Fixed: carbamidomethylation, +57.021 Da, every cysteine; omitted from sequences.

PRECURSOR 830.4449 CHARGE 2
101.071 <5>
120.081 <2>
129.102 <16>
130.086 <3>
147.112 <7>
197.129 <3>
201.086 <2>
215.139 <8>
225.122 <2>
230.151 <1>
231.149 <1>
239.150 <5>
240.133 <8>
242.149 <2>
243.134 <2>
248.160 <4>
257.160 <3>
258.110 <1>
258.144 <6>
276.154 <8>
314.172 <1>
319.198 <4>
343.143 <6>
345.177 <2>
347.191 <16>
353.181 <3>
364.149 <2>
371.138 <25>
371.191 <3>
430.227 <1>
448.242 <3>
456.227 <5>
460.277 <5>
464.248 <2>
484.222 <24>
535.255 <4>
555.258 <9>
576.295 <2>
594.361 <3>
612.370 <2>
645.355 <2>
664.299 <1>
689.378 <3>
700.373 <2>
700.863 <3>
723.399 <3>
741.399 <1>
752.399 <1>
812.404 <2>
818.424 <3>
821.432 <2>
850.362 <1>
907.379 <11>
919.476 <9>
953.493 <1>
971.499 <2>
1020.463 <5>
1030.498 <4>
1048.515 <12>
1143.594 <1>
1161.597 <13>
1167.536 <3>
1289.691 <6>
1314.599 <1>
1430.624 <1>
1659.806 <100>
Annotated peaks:
- imm(Q), 101.071
- y1-H2O, 129.102
- y1-NH3, 130.086
- y1, 147.112
- a2, 215.139
- b2-H2O, 225.122
- y2-H2O, 230.151
- b2, 243.134
- y2, 248.160
- y3, 319.198
- b3-H2O, 353.181
- b3, 371.191
- y4-H2O, 430.227
- y4, 448.242
- y5, 576.295
- b5-H2O, 594.361
- b5, 612.370
- y11++, 645.355
- y6, 689.378
- y12-H2O++, 700.373
- y12-NH3++, 700.863
- b6-H2O, 723.399
- y7, 818.424
- parent-H2O++, 821.432
- y8, 919.476
- b8-H2O, 953.493
- b8, 971.499
- y9-H2O, 1030.498
- y9, 1048.515
- y10-H2O, 1143.594
- y10, 1161.597
- y11, 1289.691
ID: EIQKLETELQEATK
Match probability: 99%
Formula: C71H122N18O27
Precursor error: +1.5 ppm
Intensity explained: 33%
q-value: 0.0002
Precursor neutral mass: 1658.875 Da
Residues whose order the peaks leave open: E1-I2

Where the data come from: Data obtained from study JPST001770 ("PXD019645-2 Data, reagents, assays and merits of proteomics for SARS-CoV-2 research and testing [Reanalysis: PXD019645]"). Cleavage enzyme: trypsin. Source instrument: Orbitrap Fusion Lumos.